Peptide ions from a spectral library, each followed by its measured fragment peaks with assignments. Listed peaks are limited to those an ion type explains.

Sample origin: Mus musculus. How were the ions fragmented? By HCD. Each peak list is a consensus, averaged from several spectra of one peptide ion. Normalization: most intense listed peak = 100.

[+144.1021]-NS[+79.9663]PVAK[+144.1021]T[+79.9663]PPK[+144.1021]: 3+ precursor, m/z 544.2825
145.109	41	whole tag
231.160	7	a1
243.164	5	y3++
259.152	24	b1
291.216	76	y1
328.174	100	b2-H3PO4
344.242	6	int(AK[+144.1021])
388.268	74	y2
398.155	4	a2
420.781	17	y5-H3PO4++
426.148	8	b2
434.268	11	b6-H3PO4++
456.300	14	y6-H3PO4++
467.316	7	y3-H2O
483.256	9	b6++
485.320	100	y3
511.625	26	precursor-H3PO4+++
524.291	8	b4-H3PO4
524.776	33	b7-H3PO4++
540.360	5	int(PVAK[+144.1021])
554.361	57	y8-H3PO4++
568.357	20	y4-H3PO4
594.279	5	a4
622.272	4	b4
Est. probability: 0.99

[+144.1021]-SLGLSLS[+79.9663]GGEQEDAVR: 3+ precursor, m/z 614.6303
101.071	19	imm(Q)
102.055	29	imm(E)
145.108	17	whole tag
158.092	7	y1-NH3
175.119	80	y1
187.071	16	int(GE)
204.147	7	a1
232.141	17	b1
240.098	15	int(EQ-H2O)
257.160	8	y2-NH3
258.108	8	int(EQ)
274.187	24	y2
345.224	92	b2
350.174	24	y6-H2O++
402.247	92	b3
460.252	78	y4
487.337	50	a4
515.332	100	b4
571.282	11	y5-H2O
574.366	10	a5
584.353	67	b5-H2O
589.295	92	y5
602.365	56	b5
699.339	14	y6-H2O
700.327	48	y6-NH3
717.352	88	y6
828.384	8	y7-H2O
829.383	9	y7-H2O M+1
841.491	14	b8-H3PO4
846.397	28	y7
898.514	22	b9-H3PO4
903.417	34	y8
960.430	9	y9
1027.561	19	b10-H3PO4
1029.457	11	y10-H3PO4
Est. probability: 0.98

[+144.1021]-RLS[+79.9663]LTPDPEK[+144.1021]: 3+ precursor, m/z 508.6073
145.109	7	whole tag
185.092	11	int(PD-CO)
199.108	6	int(TP)
207.651	2	b2++
213.087	19	int(PD)
227.103	2	int(PE)
242.162	33	b3-H3PO4++
259.159	26	y3++
291.150	4	b3++
291.216	48	y1
298.705	19	b4-H3PO4++
301.210	4	b1
349.227	11	b5-H3PO4++
389.211	22	b5-H2O++
397.266	2	b2-NH3
397.754	2	b6-H3PO4++
402.248	11	y2-H2O
414.295	2	b2
420.259	20	y2
455.265	8	b7-H3PO4++
483.316	13	b3-H3PO4
484.313	1	b3-H3PO4 M+1
499.303	1	y3-H2O
517.311	100	y3
596.404	12	b4-H3PO4
632.339	5	y4
697.448	5	b5-H3PO4
729.387	7	y5
777.411	6	b5-H2O
909.520	4	b7-H3PO4
Est. probability: 0.99